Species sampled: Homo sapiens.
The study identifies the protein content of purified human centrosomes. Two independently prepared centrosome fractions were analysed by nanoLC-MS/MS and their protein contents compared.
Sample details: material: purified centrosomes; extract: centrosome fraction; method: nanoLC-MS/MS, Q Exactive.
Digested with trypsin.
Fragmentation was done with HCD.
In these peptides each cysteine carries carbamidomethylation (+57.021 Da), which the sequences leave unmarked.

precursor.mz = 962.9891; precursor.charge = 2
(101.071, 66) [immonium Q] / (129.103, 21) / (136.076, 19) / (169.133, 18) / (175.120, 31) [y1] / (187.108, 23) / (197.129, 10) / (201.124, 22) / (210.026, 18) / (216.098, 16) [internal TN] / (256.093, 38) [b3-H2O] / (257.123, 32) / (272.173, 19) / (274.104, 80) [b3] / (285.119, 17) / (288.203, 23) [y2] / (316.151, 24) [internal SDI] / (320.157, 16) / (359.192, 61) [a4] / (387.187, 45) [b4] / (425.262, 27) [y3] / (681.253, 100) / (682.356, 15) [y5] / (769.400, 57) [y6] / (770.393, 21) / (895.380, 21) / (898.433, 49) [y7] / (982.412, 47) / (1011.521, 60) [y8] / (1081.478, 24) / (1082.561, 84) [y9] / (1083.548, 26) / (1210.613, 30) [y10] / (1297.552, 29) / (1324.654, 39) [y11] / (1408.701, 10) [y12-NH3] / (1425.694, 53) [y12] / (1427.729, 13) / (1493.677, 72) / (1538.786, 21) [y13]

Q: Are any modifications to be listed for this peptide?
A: No, none to report.

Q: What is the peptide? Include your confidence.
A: ASDILTNQALESQEHLR - confident, 99%